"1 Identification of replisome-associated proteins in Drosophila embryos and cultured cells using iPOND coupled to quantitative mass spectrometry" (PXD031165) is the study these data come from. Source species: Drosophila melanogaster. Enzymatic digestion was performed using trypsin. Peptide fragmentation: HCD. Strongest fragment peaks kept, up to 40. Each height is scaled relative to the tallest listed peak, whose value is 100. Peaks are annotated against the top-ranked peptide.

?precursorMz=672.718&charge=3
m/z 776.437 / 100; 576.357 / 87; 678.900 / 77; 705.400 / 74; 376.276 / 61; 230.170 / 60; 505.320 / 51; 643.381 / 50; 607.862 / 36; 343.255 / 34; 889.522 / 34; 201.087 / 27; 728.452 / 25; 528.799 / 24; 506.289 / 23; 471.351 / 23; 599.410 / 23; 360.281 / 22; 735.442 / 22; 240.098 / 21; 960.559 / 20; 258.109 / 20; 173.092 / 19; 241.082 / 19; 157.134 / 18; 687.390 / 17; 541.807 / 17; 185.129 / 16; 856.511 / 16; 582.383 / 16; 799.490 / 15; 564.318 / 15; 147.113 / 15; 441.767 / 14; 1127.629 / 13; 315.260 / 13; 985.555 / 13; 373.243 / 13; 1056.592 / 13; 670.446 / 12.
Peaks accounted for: internal AL-CO 157.134, internal EA-CO 173.092, internal AL 185.129, internal EA 201.087, whole tag 230.170, internal QE-H2O 240.098, internal QE 258.109, y1+ 376.276, b2+ 471.351, y2+ 505.320, b7++ 528.799, b8++ 564.318, y3+ 576.357, b3-NH3+ 582.383, b3+ 599.410, y4-H2O+ 687.390, y4+ 705.400, b4+ 728.452, y5+ 776.437, b5+ 856.511, y6+ 889.522, y7+ 960.559, b6+ 985.555, b7+ 1056.592, b8+ 1127.629
Shortlist:
* LK[+229.1629]QEQEAALAEAEK[+229.1629] [very high]
Elemental formula: C82[13C]8H152N20[15N]2O29
Theoretical neutral mass: 2015.1305 Da
Explained intensity: 68%
Backbone bonds with an ion: 12 of 13
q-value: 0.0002
Source protein: LP03547p (Srlp, Q9VG69)
Position in protein: 331-344
Species: Drosophila melanogaster
Precursor neutral mass: 2015.132 Da